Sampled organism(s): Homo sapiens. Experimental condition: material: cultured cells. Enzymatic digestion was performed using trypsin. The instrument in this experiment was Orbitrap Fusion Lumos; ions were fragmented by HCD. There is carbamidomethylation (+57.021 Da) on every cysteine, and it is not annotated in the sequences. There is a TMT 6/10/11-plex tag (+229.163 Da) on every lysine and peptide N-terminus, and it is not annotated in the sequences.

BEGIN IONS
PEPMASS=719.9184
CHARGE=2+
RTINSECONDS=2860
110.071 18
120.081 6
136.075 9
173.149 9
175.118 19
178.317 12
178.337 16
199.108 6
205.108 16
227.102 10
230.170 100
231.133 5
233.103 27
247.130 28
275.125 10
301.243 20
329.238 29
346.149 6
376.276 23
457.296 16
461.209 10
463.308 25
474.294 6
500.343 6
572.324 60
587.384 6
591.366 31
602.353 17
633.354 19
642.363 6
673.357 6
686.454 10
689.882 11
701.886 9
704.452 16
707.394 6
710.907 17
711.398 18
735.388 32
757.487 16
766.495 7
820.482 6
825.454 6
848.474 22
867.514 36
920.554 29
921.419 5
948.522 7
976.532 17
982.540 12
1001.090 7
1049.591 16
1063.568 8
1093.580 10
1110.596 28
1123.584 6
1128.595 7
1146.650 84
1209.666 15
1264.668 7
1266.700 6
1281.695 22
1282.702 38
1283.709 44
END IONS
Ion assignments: 136.08 = imm Y, 230.17 = cleaved tag, 301.24 = a1, 329.24 = b1, 376.28 = y1, 457.30 = b2, 463.31 = y2, 572.32 = b3, 591.37 = y3, 704.45 = y4, 707.39 = a4, 710.91 = precursor-H2O++, 735.39 = b4, 820.48 = a5, 848.47 = b5, 867.51 = y5, 976.53 = b6, 982.54 = y6, 1063.57 = b7, 1093.58 = y7-NH3, 1110.60 = y7
Likeliest peptide: VQDYIQSK [almost certain, 99%]
Mods: only the fixed ones
Molecular formula: C59[13C]8H109N13[15N]2O19
Monoisotopic mass: 1437.8233 Da
Error: -0.7 ppm
Explained intensity: 45%
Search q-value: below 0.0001
Measured neutral mass: 1437.822 Da
Residues the ladder does not order: none